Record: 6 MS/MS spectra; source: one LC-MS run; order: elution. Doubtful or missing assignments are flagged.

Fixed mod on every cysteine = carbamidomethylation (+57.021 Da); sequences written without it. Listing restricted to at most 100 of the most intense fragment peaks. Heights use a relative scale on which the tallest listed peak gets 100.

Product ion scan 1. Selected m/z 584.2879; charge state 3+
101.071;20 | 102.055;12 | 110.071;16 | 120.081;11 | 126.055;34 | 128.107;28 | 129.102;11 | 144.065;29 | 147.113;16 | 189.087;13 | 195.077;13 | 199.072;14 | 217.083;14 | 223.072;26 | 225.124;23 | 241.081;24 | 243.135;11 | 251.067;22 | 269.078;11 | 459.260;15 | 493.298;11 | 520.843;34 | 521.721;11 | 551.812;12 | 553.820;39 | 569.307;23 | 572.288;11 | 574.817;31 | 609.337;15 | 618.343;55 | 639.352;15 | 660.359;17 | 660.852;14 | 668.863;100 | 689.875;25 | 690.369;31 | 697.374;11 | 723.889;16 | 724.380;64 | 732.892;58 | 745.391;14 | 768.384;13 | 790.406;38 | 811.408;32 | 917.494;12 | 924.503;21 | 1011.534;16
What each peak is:
147.11,y1 +K
553.82,y8++
618.34,y9++ +E
668.86,y10++ +T
732.89,y11++ +Q
790.41,y12++ +D
129.10,y1-H2O
609.34,y9-H2O++
723.89,y11-H2O++
724.38,y11-NH3++
269.08,b2-H2O
144.07,a1
225.12,int. LE-H2O
243.14,int. LE
101.07,imm. Q
102.06,imm. E
First choice: (+42.01)-EDQTEYLEERRIK
Reliability: probable
PTMs: acetylation on the N-terminus; Calculated mass: 1749.8533 Da; Precursor mass error: -6.5 ppm; Species: Homo sapiens; Measured neutral mass: 1749.842 Da; Stretches of unproven order: Y6-I12

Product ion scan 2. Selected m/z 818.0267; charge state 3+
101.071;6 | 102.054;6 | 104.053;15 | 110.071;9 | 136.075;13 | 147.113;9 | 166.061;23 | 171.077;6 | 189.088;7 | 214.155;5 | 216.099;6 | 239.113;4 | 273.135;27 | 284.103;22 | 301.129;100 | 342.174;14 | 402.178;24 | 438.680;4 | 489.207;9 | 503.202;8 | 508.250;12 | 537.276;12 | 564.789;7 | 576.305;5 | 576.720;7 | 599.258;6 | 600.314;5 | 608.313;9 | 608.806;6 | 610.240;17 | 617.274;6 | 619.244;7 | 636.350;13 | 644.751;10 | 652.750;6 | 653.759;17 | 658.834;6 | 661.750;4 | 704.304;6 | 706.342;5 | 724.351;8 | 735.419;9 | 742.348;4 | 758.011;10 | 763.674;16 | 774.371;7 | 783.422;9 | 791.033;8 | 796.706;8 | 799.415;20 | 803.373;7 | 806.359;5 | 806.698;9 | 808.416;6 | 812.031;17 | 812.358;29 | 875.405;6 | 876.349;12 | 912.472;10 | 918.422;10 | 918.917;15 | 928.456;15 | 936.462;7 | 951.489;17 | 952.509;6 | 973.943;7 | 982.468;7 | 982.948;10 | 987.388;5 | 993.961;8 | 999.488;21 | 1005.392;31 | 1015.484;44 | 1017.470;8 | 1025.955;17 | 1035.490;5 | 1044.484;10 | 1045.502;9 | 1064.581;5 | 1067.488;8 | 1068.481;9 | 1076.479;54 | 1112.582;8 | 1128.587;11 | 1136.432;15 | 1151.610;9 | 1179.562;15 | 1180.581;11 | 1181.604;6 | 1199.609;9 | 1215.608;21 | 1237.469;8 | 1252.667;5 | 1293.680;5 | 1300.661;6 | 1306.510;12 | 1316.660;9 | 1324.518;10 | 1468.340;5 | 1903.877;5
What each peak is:
147.11,y1 +K
537.28,y4 +SRM(+15.99)
636.35,y5 +V
799.42,y6 +Y
928.46,y7 +E
1015.48,y8 +S
508.25,y8++
1128.59,y9 +L
564.79,y9++
1215.61,y10 +S
608.31,y10++
1316.66,y11 +T
658.83,y11++
724.35,y12++ +M
918.42,y16++
1025.96,y18++ +SQ
1076.48,y19++ +T
763.67,y20+++ +H
301.13,b2 +YH
402.18,b3 +T
489.21,b4 +S
617.27,b5 +Q
704.30,b6 +S
876.35,b8 +GD
438.68,b8++
1005.39,b9 +E
503.20,b9++
1136.43,b10 +M
1237.47,b11 +T
619.24,b11++
1324.52,b12 +S
735.42,y6-CH4SO
951.49,y8-CH4SO
1064.58,y9-CH4SO
1151.61,y10-CH4SO
576.31,y10-CH4SO++
973.94,y17-NH3++
993.96,y18-CH4SO++
1044.48,y19-CH4SO++
1067.49,y19-H2O++
599.26,b5-H2O
987.39,b9-H2O
610.24,b11-H2O++
1306.51,b12-H2O
653.76,b12-H2O++
273.14,a2
812.03,precursor-H2O+++
812.36,precursor-NH3+++
171.08,int. TS-H2O
189.09,int. TS
216.10,int. SQ
239.11,int. HT
101.07,imm. Q
102.05,imm. E
104.05,imm. M
110.07,imm. H
136.08,imm. Y
918.92,y16++ isotope
First choice: YHTSQSGDEMTSLSEYVSRM(+15.99)K
Reliability: confident
PTMs: oxidation on M20; Calculated mass: 2451.0682 Da; Precursor mass error: -4.1 ppm; Species: Homo sapiens; Measured neutral mass: 2451.058 Da; Stretches of unproven order: G7-D8, S18-M20

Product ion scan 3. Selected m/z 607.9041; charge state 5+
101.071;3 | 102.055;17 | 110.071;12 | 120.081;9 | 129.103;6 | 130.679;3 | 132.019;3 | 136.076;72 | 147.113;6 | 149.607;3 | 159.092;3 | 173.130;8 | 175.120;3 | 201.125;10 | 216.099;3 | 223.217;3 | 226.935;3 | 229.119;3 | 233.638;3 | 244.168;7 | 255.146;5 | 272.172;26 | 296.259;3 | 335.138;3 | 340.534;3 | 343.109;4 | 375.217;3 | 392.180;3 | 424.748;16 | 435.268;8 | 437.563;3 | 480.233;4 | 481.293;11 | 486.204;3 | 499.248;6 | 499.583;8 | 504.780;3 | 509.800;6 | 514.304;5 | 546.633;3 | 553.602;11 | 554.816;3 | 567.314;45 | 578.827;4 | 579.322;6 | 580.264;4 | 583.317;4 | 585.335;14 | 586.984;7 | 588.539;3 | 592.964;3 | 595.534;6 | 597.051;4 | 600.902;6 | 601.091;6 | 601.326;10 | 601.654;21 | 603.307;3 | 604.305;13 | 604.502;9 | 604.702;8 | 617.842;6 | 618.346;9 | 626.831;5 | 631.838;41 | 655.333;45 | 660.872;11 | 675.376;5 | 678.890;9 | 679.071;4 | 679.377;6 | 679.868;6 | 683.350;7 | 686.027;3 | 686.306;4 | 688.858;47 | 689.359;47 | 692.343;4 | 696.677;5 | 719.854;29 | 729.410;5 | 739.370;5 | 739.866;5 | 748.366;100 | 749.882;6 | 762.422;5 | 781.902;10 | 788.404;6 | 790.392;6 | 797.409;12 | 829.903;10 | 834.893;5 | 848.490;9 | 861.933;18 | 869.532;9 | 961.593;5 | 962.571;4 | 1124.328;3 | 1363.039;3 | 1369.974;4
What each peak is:
175.12,y1 +R
272.17,y2 +P
514.30,y4 +LE
585.34,y5 +A
583.32,y10++
626.83,y11++ +S
655.33,y12++ +G
719.85,y13++ +E
480.23,y13+++
748.37,y14++ +G
499.25,y14+++
829.90,y15++ +Y
553.60,y15+++
375.22,b6++
848.49,b7 +V
424.75,b7++
481.29,b8++ +I
509.80,b9++ +G
567.31,b10++ +D
631.84,b11++ +E
688.86,b12++ +N
255.15,y2-NH3
739.37,y14-H2O++
739.87,y14-NH3++
790.39,b14-NH3++
604.31,precursor-NH3^5
102.06,imm. E
110.07,imm. H
136.08,imm. Y
159.09,imm. W
499.58,y14+++ isotope
604.50,precursor-NH3^5 isotope
604.70,precursor-NH3^5 2nd isotope
689.36,b12++ isotope
First choice: HGIRWVVIGDENYGEGSSREHAALEPR via the M+1 peak
Reliability: probable
PTMs: none; Calculated mass: 3033.4805 Da; Species: Homo sapiens; Measured neutral mass: 3034.484 Da (M+1 peak); Stretches of unproven order: H1-V6, S18-A22, L24-E25

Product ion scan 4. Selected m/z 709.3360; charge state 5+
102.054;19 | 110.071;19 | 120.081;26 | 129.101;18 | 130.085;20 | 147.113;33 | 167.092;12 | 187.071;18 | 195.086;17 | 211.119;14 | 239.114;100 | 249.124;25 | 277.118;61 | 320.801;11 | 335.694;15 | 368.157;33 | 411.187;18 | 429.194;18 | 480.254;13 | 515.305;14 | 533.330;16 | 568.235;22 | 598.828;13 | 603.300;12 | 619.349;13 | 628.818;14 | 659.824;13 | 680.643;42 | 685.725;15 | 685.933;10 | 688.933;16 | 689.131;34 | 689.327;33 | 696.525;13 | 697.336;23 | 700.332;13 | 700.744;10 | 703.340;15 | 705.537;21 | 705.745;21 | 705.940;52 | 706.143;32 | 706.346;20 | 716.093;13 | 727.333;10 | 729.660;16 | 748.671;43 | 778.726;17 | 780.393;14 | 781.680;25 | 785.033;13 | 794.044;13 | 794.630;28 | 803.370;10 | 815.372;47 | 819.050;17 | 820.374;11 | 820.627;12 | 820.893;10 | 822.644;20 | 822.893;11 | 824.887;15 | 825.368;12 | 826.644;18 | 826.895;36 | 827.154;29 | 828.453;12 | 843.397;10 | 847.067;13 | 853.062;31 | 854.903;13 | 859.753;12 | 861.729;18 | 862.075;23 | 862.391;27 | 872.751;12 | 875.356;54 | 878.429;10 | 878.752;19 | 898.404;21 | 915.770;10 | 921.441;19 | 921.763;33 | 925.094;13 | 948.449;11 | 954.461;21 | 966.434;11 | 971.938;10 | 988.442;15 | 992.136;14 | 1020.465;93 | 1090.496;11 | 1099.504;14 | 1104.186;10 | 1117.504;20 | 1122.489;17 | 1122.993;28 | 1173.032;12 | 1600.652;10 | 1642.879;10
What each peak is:
147.11,y1 +K
854.90,y16++
898.40,y17++ +S
971.94,y18++ +F
1020.47,y19++ +P
680.64,y19+++
729.66,y20+++ +M(+15.99)
1122.49,y21++ +G
748.67,y21+++
781.68,y22+++ +V
815.37,y23+++ +T
853.06,y24+++ +I
129.10,y1-H2O
130.09,y1-NH3
1090.50,y21-CH4SO++
705.75,precursor-H2O^5
705.94,precursor-NH3^5
102.05,imm. E
120.08,imm. F
706.14,precursor-NH3^5 isotope
706.35,precursor-NH3^5 2nd isotope
1122.99,y21++ isotope
First choice: FDRYKFEITVGM(+15.99)PFSSGADGSRSREEDDVTK
Reliability: probable
PTMs: oxidation on M12; Calculated mass: 3541.6420 Da; Precursor mass error: +0.5 ppm; Species: Homo sapiens; Measured neutral mass: 3541.644 Da; Stretches of unproven order: F1-E7, S16-T30

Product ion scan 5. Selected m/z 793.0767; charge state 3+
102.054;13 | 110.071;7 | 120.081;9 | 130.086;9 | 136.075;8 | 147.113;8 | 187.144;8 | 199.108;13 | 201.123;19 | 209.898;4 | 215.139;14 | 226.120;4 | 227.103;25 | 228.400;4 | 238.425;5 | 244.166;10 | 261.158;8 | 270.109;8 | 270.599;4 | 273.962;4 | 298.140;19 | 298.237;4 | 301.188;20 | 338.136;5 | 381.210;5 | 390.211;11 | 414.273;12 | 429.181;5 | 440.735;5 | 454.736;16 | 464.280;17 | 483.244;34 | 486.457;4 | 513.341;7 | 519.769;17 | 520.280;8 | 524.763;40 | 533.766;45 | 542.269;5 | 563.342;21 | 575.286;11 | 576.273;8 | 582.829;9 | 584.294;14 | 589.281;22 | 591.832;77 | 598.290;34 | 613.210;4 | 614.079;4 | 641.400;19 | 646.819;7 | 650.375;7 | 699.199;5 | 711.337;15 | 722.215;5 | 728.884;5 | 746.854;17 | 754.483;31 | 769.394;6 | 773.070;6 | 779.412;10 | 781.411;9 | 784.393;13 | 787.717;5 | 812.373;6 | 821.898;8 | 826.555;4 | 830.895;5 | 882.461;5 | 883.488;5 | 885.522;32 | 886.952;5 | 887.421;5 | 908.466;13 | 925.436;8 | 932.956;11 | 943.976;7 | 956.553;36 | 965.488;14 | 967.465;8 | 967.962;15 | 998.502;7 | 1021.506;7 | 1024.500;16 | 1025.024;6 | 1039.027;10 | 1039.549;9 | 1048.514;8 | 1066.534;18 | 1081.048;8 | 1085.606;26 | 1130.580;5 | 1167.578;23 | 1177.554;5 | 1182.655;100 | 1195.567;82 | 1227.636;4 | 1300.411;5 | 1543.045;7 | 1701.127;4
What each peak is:
147.11,y1 +K
244.17,y2 +P
301.19,y3 +G
414.27,y4 +L
513.34,y5 +V
641.40,y6 +Q
754.48,y7 +L
885.52,y8 +M
956.55,y9 +A
1085.61,y10 +E
1182.66,y11 +P
591.83,y11++
769.39,y21+++
464.28,b4
563.34,b5 +V
650.38,b6 +S
779.41,b7 +E
390.21,b7++
908.47,b8 +E
454.74,b8++
965.49,b9 +G
483.24,b9++
1066.53,b10 +T
533.77,b10++
1195.57,b11 +E
598.29,b11++
646.82,b12++ +P
711.34,b13++ +E
746.85,b14++ +A
812.37,b15++ +M
932.96,b17++ +LQ
1039.03,b19++ +VL
130.09,y1-NH3
582.83,y11-H2O++
381.21,b7-H2O++
1048.51,b10-H2O
524.76,b10-H2O++
1177.55,b11-H2O
589.28,b11-H2O++
1167.58,a11
199.11,int. EP-CO
227.10,int. EP
298.14,int. PEA
429.18,int. PEAM
102.05,imm. E
110.07,imm. H
First choice: ARVHVSEEGTEPEAMLQVLGPK
Reliability: confident
PTMs: none; Calculated mass: 2376.2107 Da; Precursor mass error: -1.0 ppm; Species: Homo sapiens; Measured neutral mass: 2376.208 Da; Stretches of unproven order: R2-H4

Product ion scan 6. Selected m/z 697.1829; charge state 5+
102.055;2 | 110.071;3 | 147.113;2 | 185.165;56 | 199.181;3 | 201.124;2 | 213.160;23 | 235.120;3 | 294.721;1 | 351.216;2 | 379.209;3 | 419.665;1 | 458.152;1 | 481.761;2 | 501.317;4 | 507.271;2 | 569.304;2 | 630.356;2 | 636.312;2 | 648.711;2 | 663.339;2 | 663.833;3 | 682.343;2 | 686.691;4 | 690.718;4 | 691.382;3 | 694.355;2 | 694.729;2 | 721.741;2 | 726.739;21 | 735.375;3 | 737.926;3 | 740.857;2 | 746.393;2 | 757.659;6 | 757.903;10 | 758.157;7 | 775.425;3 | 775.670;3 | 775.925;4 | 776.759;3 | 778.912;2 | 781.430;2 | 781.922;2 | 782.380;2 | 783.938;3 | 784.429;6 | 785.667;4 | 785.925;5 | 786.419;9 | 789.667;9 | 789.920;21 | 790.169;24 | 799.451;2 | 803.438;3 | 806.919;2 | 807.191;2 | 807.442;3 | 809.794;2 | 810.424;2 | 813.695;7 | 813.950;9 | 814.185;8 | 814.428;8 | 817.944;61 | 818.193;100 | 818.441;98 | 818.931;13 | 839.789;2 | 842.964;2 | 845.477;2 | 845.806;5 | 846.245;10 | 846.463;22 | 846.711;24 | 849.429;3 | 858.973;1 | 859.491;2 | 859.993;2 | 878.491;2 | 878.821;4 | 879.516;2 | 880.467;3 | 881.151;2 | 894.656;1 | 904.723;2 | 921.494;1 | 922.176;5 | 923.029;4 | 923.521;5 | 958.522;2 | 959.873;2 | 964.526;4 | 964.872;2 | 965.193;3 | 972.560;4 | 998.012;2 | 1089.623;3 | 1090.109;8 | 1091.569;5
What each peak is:
147.11,y1 +K
501.32,y4 +PTR
630.36,y5 +E
737.93,y12++
858.97,y14++ +EI
923.03,y15++ +Q
972.56,y16++ +V
648.71,y16+++
1089.62,y18++ +PH
726.74,y18+++
807.44,y20+++ +LE
845.48,y21+++ +N
878.49,y22+++ +V
921.49,y23+++ +E
213.16,b2 +VI
818.93,b15++
810.42,b15-NH3++
185.17,a2
379.21,int. LGAH
102.06,imm. E
110.07,imm. H
845.81,y21+++ isotope
878.82,y22+++ isotope
First choice: VILGAHQEVNLEPHVQEIEVSRLFLEPTRK via the M+1 peak
Reliability: possible
Alternatives: VILGAHQEVN(+0.98)LEPHVQEIEVSRLFLEPTRK, unlikely; VILGAHQ(+0.98)EVNLEPHVQEIEVSRLFLEPTRK, unlikely; VILGAHQEVNLEPHVQ(+0.98)EIEVSRLFLEPTRK, unlikely
Species: Homo sapiens; Measured neutral mass: 3480.878 Da (M+1 peak)

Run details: The sample analysed here came from Homo sapiens. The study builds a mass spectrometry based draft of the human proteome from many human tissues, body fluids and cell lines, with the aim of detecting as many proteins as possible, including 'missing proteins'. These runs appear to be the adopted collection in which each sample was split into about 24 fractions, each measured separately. Protease: trypsin. The spectra were recorded with HCD fragmentation.